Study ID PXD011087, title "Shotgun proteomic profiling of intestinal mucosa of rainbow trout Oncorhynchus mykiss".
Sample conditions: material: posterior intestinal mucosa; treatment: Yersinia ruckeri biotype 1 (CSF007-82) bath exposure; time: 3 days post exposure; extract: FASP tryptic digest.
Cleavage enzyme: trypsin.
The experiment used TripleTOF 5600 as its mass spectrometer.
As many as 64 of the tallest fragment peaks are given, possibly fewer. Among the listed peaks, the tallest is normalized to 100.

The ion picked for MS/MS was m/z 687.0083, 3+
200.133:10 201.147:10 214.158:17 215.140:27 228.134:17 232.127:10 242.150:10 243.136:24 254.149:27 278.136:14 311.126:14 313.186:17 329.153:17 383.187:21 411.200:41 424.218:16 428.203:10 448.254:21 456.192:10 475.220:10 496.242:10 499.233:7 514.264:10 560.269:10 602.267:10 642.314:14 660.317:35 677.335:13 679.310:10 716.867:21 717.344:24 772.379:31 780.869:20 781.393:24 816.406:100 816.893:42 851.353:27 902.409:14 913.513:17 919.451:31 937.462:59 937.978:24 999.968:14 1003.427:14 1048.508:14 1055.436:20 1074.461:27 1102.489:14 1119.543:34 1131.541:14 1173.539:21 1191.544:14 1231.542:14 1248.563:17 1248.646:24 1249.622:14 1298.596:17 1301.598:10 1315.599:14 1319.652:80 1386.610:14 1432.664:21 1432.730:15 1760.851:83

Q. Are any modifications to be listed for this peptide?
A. None.

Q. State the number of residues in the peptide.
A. A total of 19 residues.

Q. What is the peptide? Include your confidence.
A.
1) ANLEAQIAEAEERGEMAVK | confident

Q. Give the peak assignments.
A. internal AQI 313.186; y4 448.254; y10++ 560.269; y12++ 660.317; y13++ 716.867; y14-NH3++ 772.379; y15++ 816.406; y8 919.451; y17++ 937.462; y9 1048.508; y10 1119.543; y11-NH3 1231.542; y12-H2O 1301.598; y12 1319.652; y13 1432.730; y16 1760.851

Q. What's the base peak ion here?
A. At m/z 816.406 the ion is y15++, which denotes the last 15 residues (AQIAEAEERGEMAVK), charge 2+.

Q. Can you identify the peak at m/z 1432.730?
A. m/z 1432.730 is identified as y13, representing the last 13 residues (IAEAEERGEMAVK), charge 1+.

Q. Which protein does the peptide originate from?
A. Type II keratin E3 (E3, Q8JFG4), residues 361 to 379 (shared; other genes: 2).